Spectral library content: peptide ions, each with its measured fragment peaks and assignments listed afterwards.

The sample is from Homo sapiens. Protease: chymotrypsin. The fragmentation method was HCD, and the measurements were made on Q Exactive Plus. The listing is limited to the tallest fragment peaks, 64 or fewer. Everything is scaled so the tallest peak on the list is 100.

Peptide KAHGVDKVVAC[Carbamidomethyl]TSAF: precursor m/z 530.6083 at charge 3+
1. 103.054,4
2. 110.072,7 H immonium
3. 120.081,100 F immonium
4. 129.102,17
5. 131.049,2
6. 133.043,7 C(cam) immonium
7. 136.076,4
8. 149.060,3
9. 153.066,4
10. 159.076,2 internal SA
11. 166.086,94 y1
12. 171.076,5
13. 171.113,3 internal VA
14. 191.118,3
15. 200.139,3 b2
16. 215.048,3
17. 232.074,8 internal AC[Carbamidomethyl]
18. 234.090,2 internal C[Carbamidomethyl]T-CO
19. 237.123,16 y2
20. 242.114,5
21. 262.086,3 internal C[Carbamidomethyl]T
22. 331.143,2 internal VAC[Carbamidomethyl]
23. 337.197,5 b3
24. 379.878,3
25. 409.559,3
26. 418.242,2 b8++
27. 427.564,16
28. 439.898,2
29. 445.576,3
30. 445.899,4
31. 454.235,5
32. 459.920,5
33. 465.257,5
34. 467.778,6 b9++
35. 474.263,4
36. 479.756,3
37. 493.282,5 b5
38. 497.610,25
39. 502.288,3
40. 503.292,4 b10++
41. 517.316,3
42. 521.302,15
43. 537.806,3
44. 557.264,4
45. 583.304,5 b11++
46. 608.315,6 b6
47. 614.317,3
48. 618.820,2
49. 619.827,3
50. 623.330,2
51. 625.335,2
52. 633.834,4 b12++
53. 640.838,3
54. 663.346,4
55. 668.344,6 b13-H2O++
56. 677.344,3 b13++
57. 698.873,3
58. 703.858,3 b14-H2O++
59. 712.869,3 b14++
60. 835.474,3 b8
61. 906.505,3
62. 934.538,5 b9
63. 958.504,2
64. 1005.574,3 b10
Confidence: high

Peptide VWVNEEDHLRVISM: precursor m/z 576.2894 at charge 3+
1. 102.055,4 E immonium
2. 104.053,5 M immonium
3. 110.071,5 H immonium
4. 120.081,9
5. 127.086,100
6. 129.102,9
7. 130.065,11
8. 132.081,21
9. 136.075,7
10. 150.058,16 y1
11. 159.091,37 W immonium
12. 170.060,8
13. 185.128,5
14. 186.127,5
15. 187.086,39
16. 197.091,5
17. 201.122,6 internal IS
18. 213.138,7
19. 214.118,15 internal VN
20. 216.098,5 internal NE-CO
21. 237.090,28 y2
22. 241.133,15
23. 244.092,8 internal NE
24. 258.159,90 a2
25. 286.154,59 b2
26. 343.162,9 internal VNE
27. 428.245,6 y7++
28. 447.706,7
29. 488.728,7
30. 497.240,36
31. 532.776,7
32. 537.590,4
33. 546.773,33
34. 553.781,11
35. 589.318,9
36. 590.277,9
37. 597.299,9
38. 603.315,17
39. 605.343,21 y5
40. 605.799,7 y10-H2O++
41. 614.802,10 y10++
42. 637.829,6
43. 638.328,6
44. 639.814,10 b10++
45. 646.829,11
46. 663.307,7 y11-NH3++
47. 671.823,45 y11++
48. 677.303,8
49. 696.362,6
50. 712.350,7 y12-H2O++
51. 718.426,16 y6
52. 721.357,69 y12++
53. 724.280,5
54. 731.360,4
55. 805.888,10 y13-NH3++
56. 808.495,4
57. 814.394,20 y13++
58. 855.486,23 y7
59. 970.511,17 y8
60. 993.475,7
61. 1092.538,6
62. 1099.550,14 y9
63. 1228.597,11 y10
64. 1342.634,15 y11
Confidence: high

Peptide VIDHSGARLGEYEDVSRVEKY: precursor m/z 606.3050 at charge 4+
1. 104.053,19
2. 110.072,28 H immonium
3. 120.081,12
4. 129.102,60
5. 132.102,11
6. 136.076,76 Y immonium
7. 165.055,29
8. 182.081,58 y1
9. 185.165,100 a2
10. 187.144,9
11. 210.025,14
12. 213.160,21 b2
13. 225.098,11 internal HS
14. 253.093,40 internal DH
15. 263.142,9
16. 279.133,16
17. 310.175,11 y2
18. 328.188,8 b3
19. 440.747,22 y7++
20. 465.246,9 b4
21. 524.510,8 y18++++
22. 524.760,23
23. 543.787,8
24. 549.012,15
25. 553.268,19 y19++++
26. 553.517,18 y19++++ M+1
27. 568.295,14 b11++
28. 577.287,9
29. 581.540,21 y20++++
30. 581.789,30 y20++++ M+1
31. 600.352,13
32. 601.802,14 precursor-H2O++++
33. 602.055,18 precursor-NH3++++
34. 608.271,11
35. 624.310,9 y16+++
36. 638.656,12
37. 649.827,9 b12++
38. 653.326,22 y17+++
39. 665.783,10
40. 676.994,14
41. 693.006,10
42. 699.010,40 y18+++
43. 705.015,10 b19+++
44. 705.354,16 b19+++ M+1
45. 711.020,9
46. 725.681,9
47. 731.349,17
48. 731.685,53
49. 737.353,76 y12++
50. 747.713,23 b20+++
51. 748.047,37 b20+++ M+1
52. 753.719,18
53. 754.048,31
54. 769.347,12
55. 771.860,24 b14++
56. 775.046,15 y20+++
57. 781.416,13 y6
58. 845.435,13
59. 888.944,20
60. 935.960,15 y16++
61. 950.937,8
62. 957.468,8
63. 979.486,44 y17++
64. 1014.993,15
Confidence: high

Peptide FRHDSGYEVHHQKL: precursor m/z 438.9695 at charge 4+
1. 102.055,11 E immonium
2. 102.419,8
3. 110.071,99 H immonium
4. 120.081,50 F immonium
5. 129.102,100
6. 132.102,38 y1
7. 136.076,59 Y immonium
8. 166.086,17
9. 173.129,8
10. 188.071,14
11. 207.124,23
12. 210.025,9
13. 211.009,7
14. 221.121,23 b3++
15. 225.024,10
16. 240.133,8
17. 242.643,14
18. 266.125,8 internal HQ
19. 275.125,14 internal HH
20. 278.635,44 b4++
21. 287.150,20 b2-NH3
22. 304.175,23 b2
23. 308.153,10
24. 315.677,10
25. 322.151,21 b5++
26. 350.660,19 b6++
27. 356.247,12
28. 371.229,9 y3-NH3
29. 389.267,22
30. 398.209,8
31. 403.264,30
32. 406.197,9
33. 409.192,11 internal RHD
34. 412.224,9
35. 418.194,32
36. 424.786,39
37. 427.572,8
38. 430.268,16
39. 430.779,10
40. 432.192,11 b7++
41. 433.912,15
42. 441.236,15 b3
43. 471.757,10
44. 478.230,9
45. 496.712,25 b8++
46. 503.962,9
47. 505.771,15
48. 515.552,9
49. 519.763,13
50. 525.316,12 y4
51. 538.289,14
52. 541.588,11
53. 547.604,8
54. 592.324,12
55. 599.305,20 y10++
56. 599.790,9
57. 601.779,11
58. 666.298,8
59. 700.313,13 b6
60. 735.819,8
61. 748.467,20
62. 863.375,11 b7
63. 992.418,13 b8
64. 1610.953,9
Confidence: high